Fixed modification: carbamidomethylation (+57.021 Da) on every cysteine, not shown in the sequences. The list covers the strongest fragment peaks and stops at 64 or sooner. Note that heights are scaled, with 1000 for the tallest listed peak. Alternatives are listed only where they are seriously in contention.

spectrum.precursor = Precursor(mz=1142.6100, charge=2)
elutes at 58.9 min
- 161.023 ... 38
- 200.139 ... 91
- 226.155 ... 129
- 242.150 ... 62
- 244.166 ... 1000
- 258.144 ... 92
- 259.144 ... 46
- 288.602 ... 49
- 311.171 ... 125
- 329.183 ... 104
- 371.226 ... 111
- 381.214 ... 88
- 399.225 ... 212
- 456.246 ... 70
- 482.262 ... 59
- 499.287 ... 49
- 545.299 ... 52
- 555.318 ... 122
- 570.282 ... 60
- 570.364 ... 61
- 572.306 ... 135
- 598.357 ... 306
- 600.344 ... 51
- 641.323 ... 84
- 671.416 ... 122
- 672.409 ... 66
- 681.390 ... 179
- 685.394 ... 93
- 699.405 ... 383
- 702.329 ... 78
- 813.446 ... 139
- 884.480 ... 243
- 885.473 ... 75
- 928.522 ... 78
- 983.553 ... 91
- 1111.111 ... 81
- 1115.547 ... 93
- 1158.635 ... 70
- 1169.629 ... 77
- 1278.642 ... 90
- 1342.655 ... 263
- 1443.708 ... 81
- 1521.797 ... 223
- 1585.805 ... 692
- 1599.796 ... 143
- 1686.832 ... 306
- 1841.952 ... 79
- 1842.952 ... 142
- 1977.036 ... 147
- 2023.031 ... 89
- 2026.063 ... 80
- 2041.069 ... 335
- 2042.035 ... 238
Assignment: AKELGVTPM[+15.9949]ATWVAGALGGVDPK
Certainty: confident, 99%
Modifications: oxidation on M9
Elemental formula: C102H166N26O31S
Monoisotopic mass: 2283.1933 Da
Mass error: +5.3 ppm
Matched intensity: 72%
Bonds covered: 14 of 22
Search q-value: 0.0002
Species: Anaerostipes caccae
Neutral mass: 2283.205 Da
Order taken from the database: A1-K2, P8-T11, G15-A16, G19-D21, P22-K23
Matched peaks:
200.139	b(2)+
226.155	y(2)-H2O+
242.150	int. GAL
244.166	y(2)+
258.144	int. KE
311.171	b(3)-H2O+
329.183	b(3)+
371.226	int. KEL
399.225	int. ELGV
482.262	b(5)-NH3+
499.287	b(5)+
570.364	a(6)+
572.306	y(6)+
598.357	b(6)+
681.390	b(7)-H2O+
685.394	y(7)+
699.405	b(7)+
702.329	int. PM[+15.9949]ATWV
813.446	y(9)+
884.480	y(10)+
885.473	b(18)++
983.553	y(11)+
1169.629	y(12)+
1585.805	y(16)+
1599.796	b(16)+
1686.832	y(17)+
1842.952	y(19)+
1977.036	b(21)-CH4SO+
2023.031	b(21)-H2O+
2041.069	b(21)+

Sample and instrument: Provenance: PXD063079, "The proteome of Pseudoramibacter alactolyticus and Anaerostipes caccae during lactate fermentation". The study's record names Anaerostipes caccae and Pseudoramibacter alactolyticus. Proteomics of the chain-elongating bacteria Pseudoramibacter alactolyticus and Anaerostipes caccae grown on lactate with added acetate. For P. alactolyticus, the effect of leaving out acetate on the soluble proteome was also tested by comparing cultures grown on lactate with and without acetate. Conditions of this sample: material: cells; time: mid-exponential phase. Proteolysis: trypsin. The measurements used Q Exactive as the mass spectrometer and HCD for fragmentation.